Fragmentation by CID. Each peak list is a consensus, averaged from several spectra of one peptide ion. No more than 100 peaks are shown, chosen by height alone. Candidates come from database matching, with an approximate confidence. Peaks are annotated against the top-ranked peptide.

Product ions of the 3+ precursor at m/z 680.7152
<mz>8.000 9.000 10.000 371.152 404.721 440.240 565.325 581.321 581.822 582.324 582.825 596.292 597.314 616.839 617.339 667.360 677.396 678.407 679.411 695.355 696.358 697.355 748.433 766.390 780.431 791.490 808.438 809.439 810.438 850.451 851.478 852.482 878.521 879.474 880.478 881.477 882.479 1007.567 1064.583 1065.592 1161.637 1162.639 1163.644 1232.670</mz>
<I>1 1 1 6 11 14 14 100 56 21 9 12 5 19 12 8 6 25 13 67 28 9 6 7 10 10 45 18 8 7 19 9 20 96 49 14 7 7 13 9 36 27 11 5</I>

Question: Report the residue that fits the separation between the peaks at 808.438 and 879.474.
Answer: Subtraction gives 71.036, which matches the residue mass of alanine (A) (71.037).

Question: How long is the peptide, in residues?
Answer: Length: 20 residues.

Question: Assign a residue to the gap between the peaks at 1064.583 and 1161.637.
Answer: Gap: 97.054 | Match: proline (P) | Residue mass: 97.053

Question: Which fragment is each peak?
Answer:
- 565.325: y5
- 678.407: y6 +I
- 791.490: y7 +I
- 878.521: y8 +S
- 1007.567: y9 +E
- 1064.583: y10 +G
- 1161.637: y11 +P
- 581.321: y11^2
- 1232.670: y12 +A
- 616.839: y12^2
- 596.292: b6
- 695.355: b7 +V
- 808.438: b8 +L
- 404.721: b8^2
- 879.474: b9 +A
- 440.240: b9^2
- 667.360: a7
- 851.478: a9
- 371.152: internal PGES
- 597.314: internal PGESII
- 581.822: y11^2+i
- 582.324: y11^2+2i
- 582.825: y11^2+3i
- 617.339: y12^2+i
- 679.411: y6+i
- 696.358: b7+i
- 697.355: b7+2i
- 809.439: b8+i
- 810.438: b8+2i
- 852.482: a9+i
- 880.478: b9+i
- 881.477: b9+2i
- 882.479: b9+3i
- 1065.592: y10+i
- 1162.639: y11+i
- 1163.644: y11+2i

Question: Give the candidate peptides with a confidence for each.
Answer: MRPPGGVLAPGESIIATVFK
ID confidence: 99%
Alternative assignments: none

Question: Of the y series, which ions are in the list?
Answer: y5, y6, y7, y8, y9, y10, y11 and y12.